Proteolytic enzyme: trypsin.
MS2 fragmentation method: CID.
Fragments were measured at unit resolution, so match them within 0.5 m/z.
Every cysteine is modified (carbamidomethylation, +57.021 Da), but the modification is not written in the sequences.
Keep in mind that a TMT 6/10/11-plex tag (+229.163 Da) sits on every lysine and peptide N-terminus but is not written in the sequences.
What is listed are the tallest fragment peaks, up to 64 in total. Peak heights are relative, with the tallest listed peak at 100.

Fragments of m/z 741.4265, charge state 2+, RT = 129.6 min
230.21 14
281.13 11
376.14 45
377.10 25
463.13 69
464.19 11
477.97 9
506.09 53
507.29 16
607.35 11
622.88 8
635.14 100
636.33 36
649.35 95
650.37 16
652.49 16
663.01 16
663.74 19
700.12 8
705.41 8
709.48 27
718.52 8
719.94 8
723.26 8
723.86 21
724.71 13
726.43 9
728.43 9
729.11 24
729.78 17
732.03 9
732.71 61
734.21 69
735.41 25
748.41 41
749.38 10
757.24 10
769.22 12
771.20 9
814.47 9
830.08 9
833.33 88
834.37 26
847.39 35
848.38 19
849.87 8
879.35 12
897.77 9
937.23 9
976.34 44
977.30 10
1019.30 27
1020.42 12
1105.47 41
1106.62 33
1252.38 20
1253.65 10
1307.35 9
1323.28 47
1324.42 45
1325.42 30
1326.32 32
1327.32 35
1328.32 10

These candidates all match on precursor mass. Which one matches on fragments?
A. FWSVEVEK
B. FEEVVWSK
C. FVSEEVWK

Option B. Matched b and y ions: 7 for A, 13 for B and 4 for C.

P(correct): 99%
Marked peaks:
376.14  y1+
377.10  b1+
463.13  y2+
464.19  y2+ 13C
506.09  b2+
635.14  b3+
636.33  b3+ 13C
649.35  y3+
650.37  y3+ 13C
732.71  prec-H2O++
734.21  b4+
735.41  b4+ 13C
748.41  y4+
749.38  y4+ 13C
833.33  b5+
834.37  b5+ 13C
847.39  y5+
848.38  y5+ 13C
976.34  y6+
977.30  y6+ 13C
1019.30  b6+
1020.42  b6+ 13C
1105.47  y7+
1106.62  y7+ 13C